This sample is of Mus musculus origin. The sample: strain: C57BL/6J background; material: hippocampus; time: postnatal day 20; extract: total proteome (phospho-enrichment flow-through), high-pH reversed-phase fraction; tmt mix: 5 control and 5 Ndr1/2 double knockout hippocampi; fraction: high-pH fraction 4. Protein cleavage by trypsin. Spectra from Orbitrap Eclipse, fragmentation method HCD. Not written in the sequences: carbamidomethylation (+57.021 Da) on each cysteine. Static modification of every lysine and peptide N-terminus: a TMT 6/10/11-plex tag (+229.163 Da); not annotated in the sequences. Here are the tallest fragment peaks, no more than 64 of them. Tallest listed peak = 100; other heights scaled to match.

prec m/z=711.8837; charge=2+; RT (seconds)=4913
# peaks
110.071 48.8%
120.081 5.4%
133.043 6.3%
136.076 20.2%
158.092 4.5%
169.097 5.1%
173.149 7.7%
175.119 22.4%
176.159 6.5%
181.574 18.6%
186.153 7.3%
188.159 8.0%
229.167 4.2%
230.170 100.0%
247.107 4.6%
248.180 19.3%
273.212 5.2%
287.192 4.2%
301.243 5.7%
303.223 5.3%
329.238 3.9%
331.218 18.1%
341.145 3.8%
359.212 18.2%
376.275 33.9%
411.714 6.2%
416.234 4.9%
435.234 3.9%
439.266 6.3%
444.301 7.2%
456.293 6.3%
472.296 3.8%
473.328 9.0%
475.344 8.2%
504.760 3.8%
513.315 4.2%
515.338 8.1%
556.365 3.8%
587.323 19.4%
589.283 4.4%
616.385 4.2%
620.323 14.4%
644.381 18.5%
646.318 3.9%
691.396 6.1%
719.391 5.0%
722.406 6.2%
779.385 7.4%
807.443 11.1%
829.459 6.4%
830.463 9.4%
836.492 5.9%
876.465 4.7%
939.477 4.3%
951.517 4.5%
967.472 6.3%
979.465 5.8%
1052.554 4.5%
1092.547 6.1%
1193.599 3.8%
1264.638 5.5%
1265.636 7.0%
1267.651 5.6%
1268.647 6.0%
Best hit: TLAEYCPALR (99%)
Elemental formula: C60[13C]4H104N15[15N]O18S
Precursor mass error: -0.8 ppm
Share of listed intensity explained: 41%
Cleavages seen: 7 of 9
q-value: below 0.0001
Protein match: F-box/LRR-repeat protein 15 (Fbxl15, Q91W61)
Neutral mass: 1421.753 Da
Stretches of unproven order: P7-L9
What each peak is:
imm. C(cam) 133.043
imm. Y 136.076
y1-NH3 158.092
y1 175.119
tag ion 230.170
a1 303.223
b1 331.218
y4-NH3 439.266
b2 444.301
y4 456.293
b3 515.338
a4 616.385
b4 644.381
y6 779.385
b5 807.443
a6 939.477
b6 967.472
y8 979.465
y9 1092.547